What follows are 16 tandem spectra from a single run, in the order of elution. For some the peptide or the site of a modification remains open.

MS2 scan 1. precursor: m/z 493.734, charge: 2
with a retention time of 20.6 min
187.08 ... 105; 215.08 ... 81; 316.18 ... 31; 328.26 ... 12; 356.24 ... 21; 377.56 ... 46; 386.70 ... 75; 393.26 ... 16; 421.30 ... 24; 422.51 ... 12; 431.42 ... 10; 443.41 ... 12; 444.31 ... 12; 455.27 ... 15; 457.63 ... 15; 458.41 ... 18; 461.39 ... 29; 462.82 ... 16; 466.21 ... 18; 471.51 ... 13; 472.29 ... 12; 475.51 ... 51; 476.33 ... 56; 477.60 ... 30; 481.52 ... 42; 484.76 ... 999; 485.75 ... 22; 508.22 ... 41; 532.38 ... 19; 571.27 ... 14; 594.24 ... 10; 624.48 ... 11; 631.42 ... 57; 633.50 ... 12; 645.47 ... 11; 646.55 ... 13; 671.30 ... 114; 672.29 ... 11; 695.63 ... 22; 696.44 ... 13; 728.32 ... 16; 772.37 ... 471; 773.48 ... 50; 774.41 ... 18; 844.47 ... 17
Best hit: TLTYDM[Oxidation]AR
Probability: 99%
Identified fragments:
- 187.08: a2
- 215.08: b2
- 316.18: b3
- 386.70: y6(2+)
- 461.39: b4-H2O
- 484.76: parent-H2O(2+)
- 508.22: y4
- 671.30: y5
- 672.29: y5+i
- 772.37: y6
- 773.48: y6+i

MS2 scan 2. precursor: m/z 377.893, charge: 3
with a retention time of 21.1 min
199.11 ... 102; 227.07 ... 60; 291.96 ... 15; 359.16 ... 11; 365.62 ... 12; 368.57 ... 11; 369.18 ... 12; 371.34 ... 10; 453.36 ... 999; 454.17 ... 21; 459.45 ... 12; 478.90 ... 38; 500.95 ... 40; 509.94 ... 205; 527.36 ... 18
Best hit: IISRPIYNR
Probability: 90%
Identified fragments:
- 199.11: a2
- 453.36: y7(2+)
- 500.95: y8-H2O(2+)
- 509.94: y8(2+)

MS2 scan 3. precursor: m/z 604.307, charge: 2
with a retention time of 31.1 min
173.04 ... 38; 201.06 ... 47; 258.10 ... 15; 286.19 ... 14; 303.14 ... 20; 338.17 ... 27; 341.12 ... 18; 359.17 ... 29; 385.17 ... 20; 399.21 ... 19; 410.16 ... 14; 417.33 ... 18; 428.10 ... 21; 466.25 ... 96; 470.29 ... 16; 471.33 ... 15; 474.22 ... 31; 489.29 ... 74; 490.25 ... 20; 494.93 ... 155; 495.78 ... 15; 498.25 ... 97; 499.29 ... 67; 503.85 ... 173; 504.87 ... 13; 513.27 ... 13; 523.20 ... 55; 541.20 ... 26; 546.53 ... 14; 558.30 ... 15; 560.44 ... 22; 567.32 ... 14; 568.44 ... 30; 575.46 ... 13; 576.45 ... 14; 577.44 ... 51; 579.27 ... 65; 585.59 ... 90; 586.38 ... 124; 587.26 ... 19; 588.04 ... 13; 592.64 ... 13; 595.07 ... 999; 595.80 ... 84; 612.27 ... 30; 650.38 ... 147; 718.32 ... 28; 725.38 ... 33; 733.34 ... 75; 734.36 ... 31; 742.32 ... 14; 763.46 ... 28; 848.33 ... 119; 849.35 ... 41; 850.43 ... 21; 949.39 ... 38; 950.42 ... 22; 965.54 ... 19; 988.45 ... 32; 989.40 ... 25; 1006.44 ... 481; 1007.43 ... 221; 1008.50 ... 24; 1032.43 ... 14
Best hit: QNDSIAIQYR
Probability: 99%
Identified fragments:
- 338.17: y2
- 428.10: b4-NH3
- 466.25: y3
- 541.20: b5-NH3
- 579.27: y4
- 595.07: parent-H2O(2+)
- 612.27: b6-NH3
- 650.38: y5
- 725.38: b7-NH3
- 763.46: y6

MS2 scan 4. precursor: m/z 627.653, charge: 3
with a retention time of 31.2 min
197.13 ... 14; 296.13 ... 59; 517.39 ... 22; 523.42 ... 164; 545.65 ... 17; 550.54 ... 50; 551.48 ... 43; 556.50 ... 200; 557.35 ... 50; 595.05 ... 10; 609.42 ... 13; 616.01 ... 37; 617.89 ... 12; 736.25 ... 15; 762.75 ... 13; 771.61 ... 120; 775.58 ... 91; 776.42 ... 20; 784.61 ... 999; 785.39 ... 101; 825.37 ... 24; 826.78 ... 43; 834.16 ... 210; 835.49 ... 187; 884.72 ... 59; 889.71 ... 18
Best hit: ITVPSTDRNTGTTGTGFR
Probability: 60%
Identified fragments:
- 296.13: b3-H2O
- 523.42: y15(3+)
- 556.50: y16(3+)
- 771.61: b16-H2O(2+)
- 775.58: y15-H2O(2+)
- 784.61: y15(2+)
- 834.16: y16(2+)
- 884.72: y17(2+)

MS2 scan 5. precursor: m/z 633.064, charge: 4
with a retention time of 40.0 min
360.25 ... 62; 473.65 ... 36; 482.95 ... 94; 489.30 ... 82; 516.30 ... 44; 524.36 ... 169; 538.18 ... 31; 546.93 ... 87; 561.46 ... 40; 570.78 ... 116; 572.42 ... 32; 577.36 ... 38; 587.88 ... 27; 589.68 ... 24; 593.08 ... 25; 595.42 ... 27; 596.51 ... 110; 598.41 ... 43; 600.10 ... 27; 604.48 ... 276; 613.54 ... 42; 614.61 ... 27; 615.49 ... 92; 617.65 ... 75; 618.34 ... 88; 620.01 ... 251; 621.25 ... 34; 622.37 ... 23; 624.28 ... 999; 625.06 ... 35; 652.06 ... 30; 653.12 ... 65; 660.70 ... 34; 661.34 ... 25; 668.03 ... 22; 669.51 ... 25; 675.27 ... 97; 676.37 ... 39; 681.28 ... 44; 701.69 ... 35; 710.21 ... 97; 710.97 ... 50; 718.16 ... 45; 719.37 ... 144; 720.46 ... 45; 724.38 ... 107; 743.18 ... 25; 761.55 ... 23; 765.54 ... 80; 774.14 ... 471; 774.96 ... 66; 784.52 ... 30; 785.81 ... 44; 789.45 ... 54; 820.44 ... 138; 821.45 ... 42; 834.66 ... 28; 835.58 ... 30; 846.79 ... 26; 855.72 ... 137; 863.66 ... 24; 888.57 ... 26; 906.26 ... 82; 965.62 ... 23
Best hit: DKIHENNLQVINQYTTEEGQR
Probability: 99%
Identified fragments:
- 482.95: b8(2+)
- 489.30: y4
- 546.93: b9(2+)
- 570.78: b14(3+)
- 596.51: b10(2+)
- 604.48: y10-H2O(2+) or b15(3+)
- 618.34: y5
- 710.21: b12(2+)
- 774.14: b13(2+)
- 820.44: y7
- 821.45: y7+i
- 855.72: b14(2+)
- 906.26: b15(2+)

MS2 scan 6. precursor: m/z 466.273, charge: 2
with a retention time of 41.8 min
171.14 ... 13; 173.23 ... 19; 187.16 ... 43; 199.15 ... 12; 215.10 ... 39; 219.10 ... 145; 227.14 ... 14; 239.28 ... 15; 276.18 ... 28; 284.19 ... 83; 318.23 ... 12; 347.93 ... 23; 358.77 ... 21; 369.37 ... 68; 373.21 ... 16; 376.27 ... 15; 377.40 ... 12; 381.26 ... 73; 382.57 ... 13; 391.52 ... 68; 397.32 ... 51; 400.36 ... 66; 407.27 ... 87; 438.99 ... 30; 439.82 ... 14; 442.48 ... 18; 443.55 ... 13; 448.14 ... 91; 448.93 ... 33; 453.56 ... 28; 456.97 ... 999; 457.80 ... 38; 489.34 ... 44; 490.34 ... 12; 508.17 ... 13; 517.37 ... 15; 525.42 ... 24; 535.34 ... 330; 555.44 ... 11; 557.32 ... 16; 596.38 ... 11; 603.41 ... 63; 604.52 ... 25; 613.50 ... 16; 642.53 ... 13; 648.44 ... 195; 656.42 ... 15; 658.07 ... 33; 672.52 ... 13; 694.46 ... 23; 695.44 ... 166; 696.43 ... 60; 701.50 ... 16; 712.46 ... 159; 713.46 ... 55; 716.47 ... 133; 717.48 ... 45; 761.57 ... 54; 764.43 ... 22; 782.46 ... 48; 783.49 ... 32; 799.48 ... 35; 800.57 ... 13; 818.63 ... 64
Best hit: LGLIQMTR
Probability: 99%
Identified fragments:
- 276.18: y2
- 284.19: b3
- 369.37: a4
- 381.26: y6(2+)
- 397.32: b4
- 407.27: y3
- 456.97: parent-H2O(2+)
- 525.42: b5
- 535.34: y4
- 648.44: y5
- 761.57: y6
- 818.63: y7

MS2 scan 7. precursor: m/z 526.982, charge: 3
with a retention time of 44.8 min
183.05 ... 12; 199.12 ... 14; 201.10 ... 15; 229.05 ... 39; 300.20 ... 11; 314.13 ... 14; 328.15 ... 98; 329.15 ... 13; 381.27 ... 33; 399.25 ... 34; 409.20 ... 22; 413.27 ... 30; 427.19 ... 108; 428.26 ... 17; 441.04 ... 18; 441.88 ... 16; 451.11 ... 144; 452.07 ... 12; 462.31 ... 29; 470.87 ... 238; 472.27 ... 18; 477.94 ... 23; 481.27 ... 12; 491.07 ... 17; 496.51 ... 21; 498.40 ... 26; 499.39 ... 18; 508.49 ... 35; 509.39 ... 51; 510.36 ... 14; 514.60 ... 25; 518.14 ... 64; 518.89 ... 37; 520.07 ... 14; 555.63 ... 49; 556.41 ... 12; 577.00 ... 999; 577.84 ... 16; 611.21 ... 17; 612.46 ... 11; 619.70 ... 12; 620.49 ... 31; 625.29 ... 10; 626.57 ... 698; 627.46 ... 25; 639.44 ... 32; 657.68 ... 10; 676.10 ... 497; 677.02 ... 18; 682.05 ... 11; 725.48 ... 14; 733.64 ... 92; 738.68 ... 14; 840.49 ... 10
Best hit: LDVVVIPTNRPLSR
Probability: 90%
Identified fragments:
- 229.05: b2
- 328.15: b3
- 399.25: a4
- 409.20: b4-H2O
- 413.27: y7-H2O(2+)
- 427.19: b4
- 428.26: b4+i
- 451.11: y12(3+)
- 470.87: y8(2+)
- 577.00: y10(2+)
- 626.57: y11(2+)
- 639.44: b6
- 676.10: y12(2+)
- 733.64: y13(2+)

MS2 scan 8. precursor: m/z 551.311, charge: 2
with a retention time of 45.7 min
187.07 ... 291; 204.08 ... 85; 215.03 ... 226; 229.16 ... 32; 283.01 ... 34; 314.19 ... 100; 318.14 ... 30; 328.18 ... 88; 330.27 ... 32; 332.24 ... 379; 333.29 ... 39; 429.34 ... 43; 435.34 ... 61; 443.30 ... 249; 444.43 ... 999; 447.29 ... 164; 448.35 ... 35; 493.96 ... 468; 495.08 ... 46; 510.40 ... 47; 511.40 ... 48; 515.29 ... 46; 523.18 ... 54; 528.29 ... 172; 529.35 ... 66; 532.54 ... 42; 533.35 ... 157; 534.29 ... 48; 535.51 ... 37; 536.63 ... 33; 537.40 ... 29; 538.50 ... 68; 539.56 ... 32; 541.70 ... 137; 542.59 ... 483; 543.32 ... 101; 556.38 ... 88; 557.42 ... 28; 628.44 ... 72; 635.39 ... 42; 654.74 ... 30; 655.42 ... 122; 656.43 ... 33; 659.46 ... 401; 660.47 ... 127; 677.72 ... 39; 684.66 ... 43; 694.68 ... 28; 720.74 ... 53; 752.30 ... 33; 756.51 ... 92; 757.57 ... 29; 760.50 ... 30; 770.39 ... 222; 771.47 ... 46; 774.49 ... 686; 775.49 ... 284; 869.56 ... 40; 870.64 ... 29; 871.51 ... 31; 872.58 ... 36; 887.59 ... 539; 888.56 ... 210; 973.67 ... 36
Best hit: DVLDLVDKGK
Probability: 99%
Identified fragments:
- 187.07: a2 or y2-NH3
- 204.08: y2
- 215.03: b2
- 314.19: y3-H2O
- 328.18: b3
- 330.27: y6(2+)
- 332.24: y3
- 429.34: y4-H2O
- 443.30: b4
- 444.43: y8(2+)
- 447.29: y4
- 448.35: y4+i
- 493.96: y9(2+)
- 528.29: a5 or y5-H2O
- 542.59: parent-H2O(2+)
- 556.38: b5
- 557.42: b5+i
- 655.42: b6
- 656.43: b6+i
- 659.46: y6
- 660.47: y6+i
- 756.51: y7-H2O
- 757.57: y7-H2O+i
- 770.39: b7
- 771.47: b7+i
- 774.49: y7
- 775.49: y7+i
- 869.56: y8-H2O
- 887.59: y8
- 888.56: y8+i

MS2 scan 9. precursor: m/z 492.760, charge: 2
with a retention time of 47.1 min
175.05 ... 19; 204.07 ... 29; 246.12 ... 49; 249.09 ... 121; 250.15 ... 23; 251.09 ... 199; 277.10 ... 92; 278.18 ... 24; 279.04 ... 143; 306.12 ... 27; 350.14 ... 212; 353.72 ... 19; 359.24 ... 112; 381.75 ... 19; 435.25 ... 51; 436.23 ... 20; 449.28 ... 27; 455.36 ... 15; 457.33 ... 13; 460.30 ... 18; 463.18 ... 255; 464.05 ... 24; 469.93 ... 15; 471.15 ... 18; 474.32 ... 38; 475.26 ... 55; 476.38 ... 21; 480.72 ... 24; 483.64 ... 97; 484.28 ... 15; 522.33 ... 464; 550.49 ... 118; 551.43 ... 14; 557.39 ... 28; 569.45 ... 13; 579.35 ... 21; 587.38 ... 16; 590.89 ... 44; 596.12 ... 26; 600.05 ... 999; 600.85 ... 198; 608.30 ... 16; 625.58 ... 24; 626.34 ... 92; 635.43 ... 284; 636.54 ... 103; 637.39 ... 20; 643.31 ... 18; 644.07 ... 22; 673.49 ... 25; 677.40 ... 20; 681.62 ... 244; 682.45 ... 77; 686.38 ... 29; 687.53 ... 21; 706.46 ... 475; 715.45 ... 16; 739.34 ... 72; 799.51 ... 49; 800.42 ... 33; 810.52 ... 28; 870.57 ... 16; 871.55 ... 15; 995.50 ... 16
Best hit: DYALYLAR
Probability: 99%
Identified fragments:
- 246.12: y2
- 251.09: a2
- 279.04: b2
- 350.14: b3
- 359.24: y3
- 463.18: b4
- 464.05: b4+i
- 483.64: parent-H2O(2+)
- 522.33: y4
- 608.30: b5-H2O
- 626.34: b5
- 635.43: y5
- 636.54: y5+i
- 706.46: y6
- 739.34: b6
- 810.52: b7

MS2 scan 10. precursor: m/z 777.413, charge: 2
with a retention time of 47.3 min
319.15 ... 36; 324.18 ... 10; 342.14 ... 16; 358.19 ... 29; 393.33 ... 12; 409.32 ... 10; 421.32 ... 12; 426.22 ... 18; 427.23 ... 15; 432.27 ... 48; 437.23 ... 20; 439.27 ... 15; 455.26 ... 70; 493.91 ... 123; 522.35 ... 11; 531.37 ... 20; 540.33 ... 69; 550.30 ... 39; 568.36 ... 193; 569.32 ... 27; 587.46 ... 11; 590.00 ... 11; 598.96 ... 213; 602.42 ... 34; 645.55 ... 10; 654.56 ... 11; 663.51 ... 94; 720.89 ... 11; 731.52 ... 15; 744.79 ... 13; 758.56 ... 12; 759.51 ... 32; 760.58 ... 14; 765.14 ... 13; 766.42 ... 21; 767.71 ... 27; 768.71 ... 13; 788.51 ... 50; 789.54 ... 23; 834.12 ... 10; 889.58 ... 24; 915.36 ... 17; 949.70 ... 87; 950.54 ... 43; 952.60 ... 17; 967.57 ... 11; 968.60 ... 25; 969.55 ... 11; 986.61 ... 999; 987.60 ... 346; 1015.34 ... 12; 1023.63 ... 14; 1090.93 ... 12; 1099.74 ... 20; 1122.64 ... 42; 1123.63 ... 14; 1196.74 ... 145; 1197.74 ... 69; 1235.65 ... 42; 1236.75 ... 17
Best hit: IDEPIPTGEAVISGR
Probability: 99%
Identified fragments:
- 319.15: y3
- 358.19: b3
- 432.27: y4
- 437.23: b4-H2O
- 455.26: b4
- 493.91: y10(2+)
- 531.37: y5
- 540.33: a5
- 550.30: b5-H2O
- 568.36: b5
- 569.32: b5+i
- 598.96: y12(2+)
- 602.42: y6
- 663.51: y13(2+)
- 766.42: b7
- 788.51: y8
- 789.54: y8+i
- 889.58: y9
- 968.60: y10-H2O
- 986.61: y10
- 987.60: y10+i
- 1122.64: b11
- 1123.63: b11+i
- 1196.74: y12
- 1197.74: y12+i
- 1235.65: b12
- 1236.75: b12+i

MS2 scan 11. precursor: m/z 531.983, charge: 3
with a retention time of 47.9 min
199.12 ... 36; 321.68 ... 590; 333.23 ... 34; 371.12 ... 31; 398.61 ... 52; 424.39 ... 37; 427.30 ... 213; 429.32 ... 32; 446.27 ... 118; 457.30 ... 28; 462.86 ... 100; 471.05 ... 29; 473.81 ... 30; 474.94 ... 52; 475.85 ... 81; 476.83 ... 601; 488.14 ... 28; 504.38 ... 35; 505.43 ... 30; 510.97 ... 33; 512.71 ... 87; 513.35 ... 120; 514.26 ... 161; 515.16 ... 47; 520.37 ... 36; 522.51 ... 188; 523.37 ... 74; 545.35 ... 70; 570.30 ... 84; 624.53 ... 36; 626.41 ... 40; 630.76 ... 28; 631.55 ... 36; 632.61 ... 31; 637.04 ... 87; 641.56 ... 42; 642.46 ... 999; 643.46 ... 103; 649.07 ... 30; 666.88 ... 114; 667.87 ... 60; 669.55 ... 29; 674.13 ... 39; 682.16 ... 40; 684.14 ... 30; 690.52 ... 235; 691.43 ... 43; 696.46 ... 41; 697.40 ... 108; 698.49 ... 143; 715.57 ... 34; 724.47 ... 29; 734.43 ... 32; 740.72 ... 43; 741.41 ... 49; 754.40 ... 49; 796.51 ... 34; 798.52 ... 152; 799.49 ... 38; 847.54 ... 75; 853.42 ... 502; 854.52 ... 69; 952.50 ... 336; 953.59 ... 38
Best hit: VVVEAQAVGVPVIASR
Probability: 99%
Identified fragments:
- 199.12: b2
- 321.68: y6(2+)
- 333.23: y3
- 427.30: b4
- 446.27: y4
- 475.85: y10-H2O(2+)
- 476.83: b10(2+)
- 545.35: y5
- 626.41: b6
- 642.46: y6
- 643.46: y6+i
- 649.07: y13(2+)
- 666.88: b14(2+)
- 697.40: b7
- 698.49: y14(2+)
- 724.47: y7-NH3
- 741.41: y7
- 796.51: b8
- 798.52: y8
- 799.49: y8+i
- 853.42: b9
- 854.52: b9+i
- 952.50: b10
- 953.59: b10+i

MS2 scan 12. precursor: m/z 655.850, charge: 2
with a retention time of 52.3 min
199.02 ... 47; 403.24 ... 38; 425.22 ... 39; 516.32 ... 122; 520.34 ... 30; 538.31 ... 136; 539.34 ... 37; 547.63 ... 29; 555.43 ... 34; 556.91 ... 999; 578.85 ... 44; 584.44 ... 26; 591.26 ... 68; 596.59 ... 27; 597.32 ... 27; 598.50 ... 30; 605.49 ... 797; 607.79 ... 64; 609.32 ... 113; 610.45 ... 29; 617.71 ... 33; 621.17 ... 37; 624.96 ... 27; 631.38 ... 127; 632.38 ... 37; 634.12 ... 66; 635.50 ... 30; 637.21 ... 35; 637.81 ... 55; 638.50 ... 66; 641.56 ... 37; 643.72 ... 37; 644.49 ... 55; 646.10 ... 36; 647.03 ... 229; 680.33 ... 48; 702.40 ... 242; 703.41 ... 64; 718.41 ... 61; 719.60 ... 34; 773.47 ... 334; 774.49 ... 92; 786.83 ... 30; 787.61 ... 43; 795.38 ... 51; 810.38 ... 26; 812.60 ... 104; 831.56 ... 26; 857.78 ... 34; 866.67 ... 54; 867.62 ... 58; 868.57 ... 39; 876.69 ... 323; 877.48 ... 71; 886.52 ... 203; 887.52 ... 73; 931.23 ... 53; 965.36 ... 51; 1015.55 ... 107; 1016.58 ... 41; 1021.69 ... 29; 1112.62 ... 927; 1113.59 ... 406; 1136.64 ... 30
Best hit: TPPELAADLIDR
Probability: 99%
Identified fragments:
- 403.24: y3
- 425.22: b4
- 516.32: y4
- 520.34: b5-H2O
- 538.31: b5
- 539.34: b5+i
- 556.91: y10(2+)
- 591.26: b6-H2O
- 605.49: y11(2+)
- 609.32: b6
- 610.45: b6+i
- 631.38: y5
- 632.38: y5+i
- 647.03: parent-H2O(2+)
- 680.33: b7
- 702.40: y6
- 703.41: y6+i
- 773.47: y7
- 774.49: y7+i
- 795.38: b8
- 886.52: y8
- 887.52: y8+i
- 1015.55: y9
- 1016.58: y9+i
- 1021.69: b10
- 1112.62: y10
- 1113.59: y10+i
- 1136.64: b11

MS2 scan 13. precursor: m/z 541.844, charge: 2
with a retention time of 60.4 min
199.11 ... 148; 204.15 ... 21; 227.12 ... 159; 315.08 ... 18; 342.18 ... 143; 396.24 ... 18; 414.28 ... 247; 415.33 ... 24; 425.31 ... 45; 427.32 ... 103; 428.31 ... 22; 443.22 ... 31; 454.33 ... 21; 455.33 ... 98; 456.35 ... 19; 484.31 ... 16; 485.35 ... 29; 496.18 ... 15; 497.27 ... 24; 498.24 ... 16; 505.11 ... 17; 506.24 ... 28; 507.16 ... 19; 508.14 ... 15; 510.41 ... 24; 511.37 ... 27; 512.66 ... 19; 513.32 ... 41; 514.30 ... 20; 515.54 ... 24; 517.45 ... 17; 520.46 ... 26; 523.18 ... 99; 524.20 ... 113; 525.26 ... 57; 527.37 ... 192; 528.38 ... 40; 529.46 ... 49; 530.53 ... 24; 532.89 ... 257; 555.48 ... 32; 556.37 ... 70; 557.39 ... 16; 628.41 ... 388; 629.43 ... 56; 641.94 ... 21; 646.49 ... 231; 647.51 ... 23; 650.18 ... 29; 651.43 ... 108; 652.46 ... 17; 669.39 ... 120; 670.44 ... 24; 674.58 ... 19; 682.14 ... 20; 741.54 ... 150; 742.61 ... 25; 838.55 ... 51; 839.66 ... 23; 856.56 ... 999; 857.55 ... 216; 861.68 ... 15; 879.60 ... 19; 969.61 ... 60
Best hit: ILDLTIPIGK
Probability: 99%
Identified fragments:
- 199.11: a2
- 204.15: y2
- 227.12: b2
- 342.18: b3
- 414.28: y4
- 415.33: y4+i
- 427.32: a4
- 455.33: b4
- 456.35: b4+i
- 485.35: y9(2+)
- 510.41: y5-NH3
- 527.37: y5
- 532.89: parent-H2O(2+)
- 556.37: b5
- 557.39: b5+i
- 628.41: y6
- 629.43: y6+i
- 651.43: b6-H2O
- 652.46: b6-H2O+i
- 669.39: b6
- 670.44: b6+i
- 741.54: y7
- 742.61: y7+i
- 838.55: y8-H2O
- 839.66: y8-H2O+i
- 856.56: y8
- 857.55: y8+i
- 879.60: b8
- 969.61: y9

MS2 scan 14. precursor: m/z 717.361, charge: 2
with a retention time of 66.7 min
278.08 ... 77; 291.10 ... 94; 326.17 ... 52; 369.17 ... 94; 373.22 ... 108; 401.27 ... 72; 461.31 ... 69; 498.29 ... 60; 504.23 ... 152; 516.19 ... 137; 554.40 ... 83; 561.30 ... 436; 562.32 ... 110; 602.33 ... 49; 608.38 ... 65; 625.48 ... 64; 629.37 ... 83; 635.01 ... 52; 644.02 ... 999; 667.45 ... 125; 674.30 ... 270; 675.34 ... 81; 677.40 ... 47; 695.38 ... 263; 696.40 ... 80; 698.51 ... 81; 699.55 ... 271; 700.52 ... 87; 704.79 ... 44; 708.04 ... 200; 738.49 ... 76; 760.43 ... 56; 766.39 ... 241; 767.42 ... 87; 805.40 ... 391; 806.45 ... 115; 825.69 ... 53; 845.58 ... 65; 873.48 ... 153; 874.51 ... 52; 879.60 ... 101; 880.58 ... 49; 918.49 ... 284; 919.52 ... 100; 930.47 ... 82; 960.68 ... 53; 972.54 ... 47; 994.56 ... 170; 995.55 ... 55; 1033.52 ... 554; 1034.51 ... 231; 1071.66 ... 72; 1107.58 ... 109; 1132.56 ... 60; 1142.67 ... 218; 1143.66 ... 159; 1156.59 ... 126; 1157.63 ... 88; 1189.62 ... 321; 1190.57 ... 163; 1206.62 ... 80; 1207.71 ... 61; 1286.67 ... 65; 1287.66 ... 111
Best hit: FPGVDIMLGPEMK
Probability: 99%
Identified fragments:
- 278.08: y2
- 373.22: a4
- 401.27: b4
- 498.29: b5-H2O
- 504.23: y4
- 516.19: b5
- 561.30: y5
- 562.32: y5+i
- 629.37: b6
- 644.02: y12(2+)
- 674.30: y6
- 675.34: y6+i
- 760.43: b7
- 805.40: y7
- 806.45: y7+i
- 873.48: b8
- 874.51: b8+i
- 918.49: y8
- 919.52: y8+i
- 930.47: b9
- 1033.52: y9
- 1034.51: y9+i
- 1132.56: y10
- 1156.59: b11
- 1157.63: b11+i
- 1189.62: y11
- 1190.57: y11+i
- 1286.67: y12
- 1287.66: b12

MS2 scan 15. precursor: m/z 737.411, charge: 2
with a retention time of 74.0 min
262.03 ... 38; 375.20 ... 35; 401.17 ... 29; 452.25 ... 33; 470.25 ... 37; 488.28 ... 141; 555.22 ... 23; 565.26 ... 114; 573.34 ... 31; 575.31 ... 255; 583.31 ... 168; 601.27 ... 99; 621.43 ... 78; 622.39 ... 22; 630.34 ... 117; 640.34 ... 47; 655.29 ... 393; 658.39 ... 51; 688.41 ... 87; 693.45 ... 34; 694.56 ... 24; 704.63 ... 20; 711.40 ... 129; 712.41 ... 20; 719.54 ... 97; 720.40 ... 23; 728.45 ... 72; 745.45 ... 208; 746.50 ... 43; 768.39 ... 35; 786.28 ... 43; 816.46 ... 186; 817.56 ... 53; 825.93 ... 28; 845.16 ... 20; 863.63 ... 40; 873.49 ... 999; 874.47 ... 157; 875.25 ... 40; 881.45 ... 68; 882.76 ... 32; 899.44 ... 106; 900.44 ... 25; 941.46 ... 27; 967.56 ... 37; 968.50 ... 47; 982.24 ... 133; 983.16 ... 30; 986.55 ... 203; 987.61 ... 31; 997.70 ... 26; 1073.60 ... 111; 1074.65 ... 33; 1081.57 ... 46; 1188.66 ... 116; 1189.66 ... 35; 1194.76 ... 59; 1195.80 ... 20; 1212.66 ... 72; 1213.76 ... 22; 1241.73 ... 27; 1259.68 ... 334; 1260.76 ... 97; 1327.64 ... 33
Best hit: TIADSIGAGLSLIDK
Probability: 99%
Identified fragments:
- 262.03: y2
- 375.20: y3
- 401.17: b4
- 488.28: y4 or b5
- 573.34: a6
- 575.31: y5
- 583.31: b6-H2O
- 601.27: b6
- 630.34: y13(2+) or a7
- 640.34: b7-H2O
- 658.39: b7
- 688.41: y6
- 711.40: b8-H2O
- 712.41: b8-H2O+i
- 745.45: y7
- 746.50: y7+i
- 768.39: b9-H2O
- 786.28: b9
- 816.46: y8
- 817.56: y8+i
- 873.49: y9
- 874.47: y9+i
- 881.45: b10-H2O
- 899.44: b10
- 900.44: b10+i
- 986.55: y10
- 987.61: y10+i
- 1073.60: y11
- 1074.65: y11+i
- 1081.57: b12-H2O
- 1188.66: y12
- 1189.66: y12+i
- 1194.76: b13-H2O
- 1195.80: b13-H2O+i
- 1212.66: b13
- 1213.76: b13+i
- 1241.73: y13-H2O
- 1259.68: y13
- 1260.76: y13+i
- 1327.64: b14

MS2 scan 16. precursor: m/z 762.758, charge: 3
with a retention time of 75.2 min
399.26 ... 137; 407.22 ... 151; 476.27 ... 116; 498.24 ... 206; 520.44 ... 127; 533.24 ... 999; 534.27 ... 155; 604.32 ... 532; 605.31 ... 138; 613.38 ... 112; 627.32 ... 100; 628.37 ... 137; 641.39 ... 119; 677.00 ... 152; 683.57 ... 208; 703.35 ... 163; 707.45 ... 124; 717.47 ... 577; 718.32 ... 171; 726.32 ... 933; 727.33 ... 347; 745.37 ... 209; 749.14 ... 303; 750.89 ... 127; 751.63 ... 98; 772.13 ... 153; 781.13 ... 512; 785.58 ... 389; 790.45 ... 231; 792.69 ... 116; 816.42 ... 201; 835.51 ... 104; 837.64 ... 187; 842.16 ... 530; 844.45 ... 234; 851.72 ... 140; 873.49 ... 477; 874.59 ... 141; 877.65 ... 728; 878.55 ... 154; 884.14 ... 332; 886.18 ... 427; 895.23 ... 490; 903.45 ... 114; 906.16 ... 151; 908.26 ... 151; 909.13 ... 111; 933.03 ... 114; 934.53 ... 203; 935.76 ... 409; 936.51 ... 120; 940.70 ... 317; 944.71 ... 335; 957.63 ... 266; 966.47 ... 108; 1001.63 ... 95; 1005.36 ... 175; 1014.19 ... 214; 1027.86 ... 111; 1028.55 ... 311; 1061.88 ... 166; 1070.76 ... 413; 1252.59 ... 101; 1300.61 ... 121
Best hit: VDALVDLPIYSGGLGVLAGDTIK
Probability: 99%
Identified fragments:
- 399.26: b4
- 476.27: y4
- 498.24: b5
- 533.24: y5
- 534.27: y5+i
- 604.32: y6
- 605.31: y6+i
- 613.38: b6 or b12-H2O(2+)
- 707.45: b14(2+)
- 717.47: y7
- 718.32: y7+i
- 726.32: b7
- 727.33: b7+i
- 781.13: y16(2+)
- 785.58: b16(2+)
- 816.42: y8
- 837.64: y17(2+)
- 842.16: b17(2+)
- 873.49: y9
- 874.59: y9+i
- 877.65: b18(2+)
- 895.23: y18(2+)
- 906.16: b19(2+)
- 936.51: b9
- 944.71: y19(2+)
- 1014.19: b21(2+)
- 1070.76: b22(2+)
- 1300.61: b13

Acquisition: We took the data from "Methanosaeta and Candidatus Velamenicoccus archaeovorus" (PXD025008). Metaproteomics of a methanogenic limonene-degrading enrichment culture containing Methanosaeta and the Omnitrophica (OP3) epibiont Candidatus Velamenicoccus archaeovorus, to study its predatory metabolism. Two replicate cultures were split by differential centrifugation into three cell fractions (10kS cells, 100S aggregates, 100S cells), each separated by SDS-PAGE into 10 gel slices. Conditions of this sample: run type: fraction series; organism: Methanosaeta and Candidatus Velamenicoccus archaeovorus (enrichment culture); material: cells; medium: methanogenic medium with limonene as carbon source; extract: 10 000 S pellet (10kS cells); fraction: gel slice 02. Protein digestion was performed with trypsin. Fragmentation was carried out by CID, with LTQ Orbitrap Velos as the instrument. Fragment masses are of low resolution, good to about 0.5 m/z.